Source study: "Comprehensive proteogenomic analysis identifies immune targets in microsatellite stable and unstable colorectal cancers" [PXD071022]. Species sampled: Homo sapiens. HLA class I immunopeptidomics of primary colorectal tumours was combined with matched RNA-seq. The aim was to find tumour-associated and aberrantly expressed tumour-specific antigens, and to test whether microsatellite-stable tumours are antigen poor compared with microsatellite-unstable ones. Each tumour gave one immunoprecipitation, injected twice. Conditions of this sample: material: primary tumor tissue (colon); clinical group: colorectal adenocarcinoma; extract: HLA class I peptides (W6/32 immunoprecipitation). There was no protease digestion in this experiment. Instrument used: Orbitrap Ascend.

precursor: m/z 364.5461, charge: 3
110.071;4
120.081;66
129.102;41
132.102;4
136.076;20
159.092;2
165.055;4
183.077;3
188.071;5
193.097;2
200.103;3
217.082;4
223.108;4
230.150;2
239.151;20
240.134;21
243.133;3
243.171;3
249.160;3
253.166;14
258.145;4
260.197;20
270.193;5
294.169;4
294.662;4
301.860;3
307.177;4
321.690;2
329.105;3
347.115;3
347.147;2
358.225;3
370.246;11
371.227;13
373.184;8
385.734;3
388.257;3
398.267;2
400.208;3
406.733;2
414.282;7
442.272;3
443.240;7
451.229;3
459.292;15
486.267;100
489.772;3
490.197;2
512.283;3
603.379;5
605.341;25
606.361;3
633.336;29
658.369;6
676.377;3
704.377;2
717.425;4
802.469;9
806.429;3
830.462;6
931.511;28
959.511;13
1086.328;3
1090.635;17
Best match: LRTDFAQKL
Assignment confidence: high, 99%
Competing matches: nothing close
Formula: C49H82N14O14; Calculated monoisotopic mass: 1090.6135 Da; Matched intensity: 53%; Organism: Homo sapiens; Measured neutral mass: 1090.616 Da
Peak identities:
110.071;4 (unknown)
120.081;66 (imm F)
129.102;41 (unknown)
132.102;4 (y1)
136.076;20 (unknown)
159.092;2 (unknown)
165.055;4 (unknown)
183.077;3 (unknown)
188.071;5 (unknown)
193.097;2 (unknown)
200.103;3 (internal-AQ)
217.082;4 (internal-TD)
223.108;4 (unknown)
230.150;2 (y4++)
239.151;20 (unknown)
240.134;21 (unknown)
243.133;3 (unknown)
243.171;3 (y2-NH3)
249.160;3 (unknown)
253.166;14 (b2-NH3)
258.145;4 (unknown)
260.197;20 (y2)
270.193;5 (b2)
294.169;4 (unknown)
294.662;4 (unknown)
301.860;3 (unknown)
307.177;4 (unknown)
321.690;2 (unknown)
329.105;3 (unknown)
347.115;3 (unknown)
347.147;2 (unknown)
358.225;3 (unknown)
370.246;11 (y3-H2O)
371.227;13 (y3-NH3)
373.184;8 (internal-RTD)
385.734;3 (unknown)
388.257;3 (y3)
398.267;2 (unknown)
400.208;3 (unknown)
406.733;2 (unknown)
414.282;7 (unknown)
442.272;3 (unknown)
443.240;7 (unknown)
451.229;3 (unknown)
459.292;15 (y4)
486.267;100 (b4)
489.772;3 (y8++)
490.197;2 (unknown)
512.283;3 (unknown)
603.379;5 (unknown)
605.341;25 (a5)
606.361;3 (y5)
633.336;29 (b5)
658.369;6 (unknown)
676.377;3 (a6)
704.377;2 (b6)
717.425;4 (unknown)
802.469;9 (unknown)
806.429;3 (unknown)
830.462;6 (unknown)
931.511;28 (unknown)
959.511;13 (unknown)
1086.328;3 (unknown)
1090.635;17 (unknown)